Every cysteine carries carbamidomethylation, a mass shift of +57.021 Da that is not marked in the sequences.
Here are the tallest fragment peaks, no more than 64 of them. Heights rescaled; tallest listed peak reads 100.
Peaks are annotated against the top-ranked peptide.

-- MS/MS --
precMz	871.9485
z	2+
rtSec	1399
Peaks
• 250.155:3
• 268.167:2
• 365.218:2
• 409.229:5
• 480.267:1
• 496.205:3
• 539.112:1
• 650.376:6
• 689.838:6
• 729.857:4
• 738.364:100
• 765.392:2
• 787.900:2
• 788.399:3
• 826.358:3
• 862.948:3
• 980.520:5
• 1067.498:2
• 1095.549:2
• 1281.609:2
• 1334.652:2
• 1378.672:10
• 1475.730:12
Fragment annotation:
409.229,y(3) +PHR
480.267,y(4) +A
650.376,y(6) +VA
765.392,y(7) +D
980.520,y(9) +SK
1095.549,y(10) +D
1281.609,y(12) +GE
1378.672,y(13) +P
689.838,y(13)²⁺
1475.730,y(14) +P
738.364,y(14)²⁺
787.900,y(15)²⁺ +V
268.167,b(3) +APV
365.218,b(4) +P
1334.652,b(14)
729.857,y(14)-NH3²⁺
250.155,b(3)-H2O
862.948,parent-H2O²⁺
496.205,int PPGED
788.399,y(15)²⁺ iso1
Rank 1: APVPPGEDSKDVAAPHR
Reliability: 99%
Not ruled out: -
Mods: none
Elemental formula: C75H119N23O25
Neutral mass: 1741.882 Da
Order taken from the database: A1-P2, G6-E7, S9-K10, V12-A13, P15-R17

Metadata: The sample is from Homo sapiens. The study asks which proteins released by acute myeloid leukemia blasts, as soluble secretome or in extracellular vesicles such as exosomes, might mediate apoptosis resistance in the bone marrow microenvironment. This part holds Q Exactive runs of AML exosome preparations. Exosomes/extracellular vesicles isolated from AML blast culture supernatants; proteins digested and analysed by LC-MS/MS on a Q Exactive. Note that fragmentation was by HCD.